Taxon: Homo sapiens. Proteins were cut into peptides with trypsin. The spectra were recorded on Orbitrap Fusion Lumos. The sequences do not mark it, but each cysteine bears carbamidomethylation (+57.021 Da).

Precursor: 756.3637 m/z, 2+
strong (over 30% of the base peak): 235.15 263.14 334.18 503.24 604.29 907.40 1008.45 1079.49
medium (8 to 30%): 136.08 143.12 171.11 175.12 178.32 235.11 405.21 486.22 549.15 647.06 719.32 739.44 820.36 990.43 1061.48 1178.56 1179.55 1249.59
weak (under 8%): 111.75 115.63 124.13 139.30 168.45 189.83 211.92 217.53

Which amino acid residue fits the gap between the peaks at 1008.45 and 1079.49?
Gap of 71.04 observed, consistent with residue mass 71.04 for alanine (A).

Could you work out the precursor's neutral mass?
The value is 1510.713 Da, the product of (m/z − 1.00728) and 2.

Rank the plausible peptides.
VYAVATSTN[Deamidated]TPCAR, confident, 99%

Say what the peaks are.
{"y10": 1079.49, "b3": 334.18, "b2": 263.14, "y9": 1008.45, "a2": 235.15, "y5": 604.29, "y8": 907.40, "y4": 503.24, "y12": 1249.59, "immonium Y": 136.08, "y11": 1178.56, "y7": 820.36, "y10-H2O": 1061.48, "y1": 175.12, "y9-H2O": 990.43, "internal YA": 235.11, "internal AV-CO": 143.12, "y6": 719.32, "internal AV": 171.11, "y4-NH3": 486.22}

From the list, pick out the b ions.
b2 and b3.